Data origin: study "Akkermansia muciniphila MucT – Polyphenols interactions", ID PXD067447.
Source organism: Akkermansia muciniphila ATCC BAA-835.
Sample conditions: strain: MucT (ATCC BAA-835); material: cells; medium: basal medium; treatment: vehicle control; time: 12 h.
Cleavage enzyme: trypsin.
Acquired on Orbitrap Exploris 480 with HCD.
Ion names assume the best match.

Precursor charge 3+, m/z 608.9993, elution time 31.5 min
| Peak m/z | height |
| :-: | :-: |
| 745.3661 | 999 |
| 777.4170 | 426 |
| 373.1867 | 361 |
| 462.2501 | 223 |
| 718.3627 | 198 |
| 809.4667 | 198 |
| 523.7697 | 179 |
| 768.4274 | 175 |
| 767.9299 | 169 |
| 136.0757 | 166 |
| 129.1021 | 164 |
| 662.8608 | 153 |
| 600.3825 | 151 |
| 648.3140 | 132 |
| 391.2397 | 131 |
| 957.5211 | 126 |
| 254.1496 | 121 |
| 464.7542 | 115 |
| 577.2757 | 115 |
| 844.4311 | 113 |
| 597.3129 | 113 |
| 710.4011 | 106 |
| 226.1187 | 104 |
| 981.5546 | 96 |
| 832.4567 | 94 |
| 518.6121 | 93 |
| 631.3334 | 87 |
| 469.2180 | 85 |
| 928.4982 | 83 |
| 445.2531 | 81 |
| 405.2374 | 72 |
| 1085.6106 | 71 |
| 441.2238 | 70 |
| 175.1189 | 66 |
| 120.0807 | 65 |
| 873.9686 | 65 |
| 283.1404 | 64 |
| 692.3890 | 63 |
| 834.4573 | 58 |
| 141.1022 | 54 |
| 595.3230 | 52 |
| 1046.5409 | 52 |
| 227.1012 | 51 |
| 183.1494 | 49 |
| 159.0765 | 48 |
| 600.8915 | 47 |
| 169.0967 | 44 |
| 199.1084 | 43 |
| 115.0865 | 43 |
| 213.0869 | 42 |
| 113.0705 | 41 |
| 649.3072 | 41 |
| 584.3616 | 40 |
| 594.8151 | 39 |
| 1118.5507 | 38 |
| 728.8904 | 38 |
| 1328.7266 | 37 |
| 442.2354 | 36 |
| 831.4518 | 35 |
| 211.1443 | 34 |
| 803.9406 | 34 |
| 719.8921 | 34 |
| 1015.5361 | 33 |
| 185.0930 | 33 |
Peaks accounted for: 745.3661: y7 | 777.4170: y14^2 | 373.1867: y7^2 | 462.2501: y4 | 648.3140: y6 | 957.5211: y9 | 254.1496: b3-H2O | 577.2757: y5 | 844.4311: y8 | 597.3129: internal PQGWK | 710.4011: internal PQGWKL | 226.1187: internal PQ | 981.5546: b9 | 518.6121: y14^3 | 469.2180: internal PQGW | 1085.6106: y10 | 175.1189: y1 | 283.1404: internal PQG | 141.1022: internal PA-CO | 183.1494: internal IP-CO | 159.0765: b2 | 169.0967: internal PA | 728.8904: y13^2 | 1328.7266: y12 | 211.1443: internal IP | 719.8921: y13-H2O^2
Suggested sequence: ASIPQGWKLVPADGMVR
Assignment confidence: 99%
Other candidates: none in contention
Formula: C82H133N23O22S | Precursor mass error: +2.4 ppm | Protein: Tetratricopeptide TPR_2 repeat protein (Amuc_0025, B2UL83) | Location: 640-656 | Residues whose order the peaks leave open: A1-S2, G6-W7, G14-V16